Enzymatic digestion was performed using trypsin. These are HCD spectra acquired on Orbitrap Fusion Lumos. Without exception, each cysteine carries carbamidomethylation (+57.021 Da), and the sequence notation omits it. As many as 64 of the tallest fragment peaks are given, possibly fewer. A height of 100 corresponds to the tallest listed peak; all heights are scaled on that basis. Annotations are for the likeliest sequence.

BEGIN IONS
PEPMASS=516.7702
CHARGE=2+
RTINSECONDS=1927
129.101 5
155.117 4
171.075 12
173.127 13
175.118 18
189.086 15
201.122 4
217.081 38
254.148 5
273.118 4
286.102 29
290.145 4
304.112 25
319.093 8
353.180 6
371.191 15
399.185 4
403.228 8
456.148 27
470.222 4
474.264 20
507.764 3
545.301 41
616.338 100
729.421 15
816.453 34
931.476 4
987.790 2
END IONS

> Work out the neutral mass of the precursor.
(m/z − 1.00728) × 2 = 1031.526 Da.

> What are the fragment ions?
mz,ion
173.127,int. SI-CO
175.118,y1
189.086,a2
201.122,int. SI
217.081,b2
273.118,y2-NH3
286.102,b3-H2O
290.145,y2
304.112,b3
371.191,int. AALD
399.185,b4-H2O
403.228,y3
470.222,b5-H2O
474.264,y4
507.764,precursor-H2O^2
545.301,y5
616.338,y6
729.421,y7
816.453,y8
931.476,y9

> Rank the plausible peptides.
* TDSIAAALDR | almost certain, 99%